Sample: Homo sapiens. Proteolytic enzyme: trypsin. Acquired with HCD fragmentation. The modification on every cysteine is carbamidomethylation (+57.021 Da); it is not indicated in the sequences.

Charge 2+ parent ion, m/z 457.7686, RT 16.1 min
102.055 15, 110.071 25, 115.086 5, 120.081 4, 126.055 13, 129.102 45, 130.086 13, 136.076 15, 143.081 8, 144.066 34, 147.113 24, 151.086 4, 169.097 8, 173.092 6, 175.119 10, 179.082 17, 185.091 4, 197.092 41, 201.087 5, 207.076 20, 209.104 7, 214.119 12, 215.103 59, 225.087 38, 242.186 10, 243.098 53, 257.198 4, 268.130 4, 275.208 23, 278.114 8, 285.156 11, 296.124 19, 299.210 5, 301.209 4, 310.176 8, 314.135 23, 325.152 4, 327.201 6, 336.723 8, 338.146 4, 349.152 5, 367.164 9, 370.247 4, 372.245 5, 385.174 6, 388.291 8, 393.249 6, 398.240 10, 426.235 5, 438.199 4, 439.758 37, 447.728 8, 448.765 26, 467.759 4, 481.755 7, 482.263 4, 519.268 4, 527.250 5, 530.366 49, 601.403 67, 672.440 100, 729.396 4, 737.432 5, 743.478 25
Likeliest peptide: (+42.01)-EAAAAALKK - 0.99
Modifications: acetylation on the N-terminus
Precursor mass error: -0.7 ppm
Share of listed intensity explained: 69%
Source protein: NAD(P)H dehydrogenase [quinone] 1 (NQO1, P15559)
Protein's organism: Homo sapiens
Neutral mass: 913.523 Da
Residues whose order the peaks leave open: none
Explained peaks:
mz,ion
102.06,imm(E)
115.09,internal-AA-CO
129.10,y1-H2O
130.09,y1-NH3
143.08,internal-AA
144.07,a1
147.11,y1
214.12,internal-AAA
215.10,a2
225.09,b2-H2O
242.19,internal-LK
243.10,b2
257.20,y2-H2O
275.21,y2
285.16,internal-AAAA
296.12,b3-H2O
301.21,y6^2
314.14,b3
327.20,internal-AAAL
336.72,y7^2
367.16,b4-H2O
372.25,y8^2
385.17,b4
388.29,y3
438.20,b5-H2O
448.77,parent-H2O^2
527.25,b6
530.37,y5
601.40,y6
672.44,y7
743.48,y8